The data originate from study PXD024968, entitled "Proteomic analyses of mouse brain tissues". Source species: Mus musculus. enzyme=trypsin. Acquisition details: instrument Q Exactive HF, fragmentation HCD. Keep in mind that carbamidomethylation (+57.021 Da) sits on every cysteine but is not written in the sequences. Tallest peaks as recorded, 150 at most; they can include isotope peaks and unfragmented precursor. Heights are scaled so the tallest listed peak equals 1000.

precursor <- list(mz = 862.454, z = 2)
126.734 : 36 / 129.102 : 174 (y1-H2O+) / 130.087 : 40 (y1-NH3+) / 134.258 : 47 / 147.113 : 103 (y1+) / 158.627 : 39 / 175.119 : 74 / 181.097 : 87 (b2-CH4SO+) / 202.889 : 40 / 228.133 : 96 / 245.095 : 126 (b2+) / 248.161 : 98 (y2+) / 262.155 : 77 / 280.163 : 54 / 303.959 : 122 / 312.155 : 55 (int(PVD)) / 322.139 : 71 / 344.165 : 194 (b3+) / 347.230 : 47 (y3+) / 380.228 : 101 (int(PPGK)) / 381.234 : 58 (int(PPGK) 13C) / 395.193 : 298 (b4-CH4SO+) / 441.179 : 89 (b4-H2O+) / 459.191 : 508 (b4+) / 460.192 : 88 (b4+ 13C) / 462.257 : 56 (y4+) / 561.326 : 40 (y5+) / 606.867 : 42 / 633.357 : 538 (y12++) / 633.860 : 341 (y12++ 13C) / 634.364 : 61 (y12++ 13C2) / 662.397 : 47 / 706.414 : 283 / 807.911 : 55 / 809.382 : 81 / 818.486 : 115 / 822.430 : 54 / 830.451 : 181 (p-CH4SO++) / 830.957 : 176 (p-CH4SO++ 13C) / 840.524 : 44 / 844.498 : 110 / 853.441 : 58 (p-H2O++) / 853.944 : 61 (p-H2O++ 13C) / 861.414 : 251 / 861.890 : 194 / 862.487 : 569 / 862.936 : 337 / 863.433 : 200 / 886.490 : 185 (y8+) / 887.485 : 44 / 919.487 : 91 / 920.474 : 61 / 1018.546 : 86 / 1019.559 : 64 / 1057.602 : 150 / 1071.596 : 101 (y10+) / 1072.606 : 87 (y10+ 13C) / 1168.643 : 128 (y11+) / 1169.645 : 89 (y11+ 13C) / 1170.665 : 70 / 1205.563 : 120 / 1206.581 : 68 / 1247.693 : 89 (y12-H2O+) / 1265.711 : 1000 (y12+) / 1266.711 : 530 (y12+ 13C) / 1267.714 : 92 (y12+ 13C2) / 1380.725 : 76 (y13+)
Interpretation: M[Oxidation]PVDPPGKPEVVDVTK
Conf.: 0.99
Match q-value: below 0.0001 | From protein: Titin (Ttn, A2ASS6) | Residues: 20977-20992 | Species: Mus musculus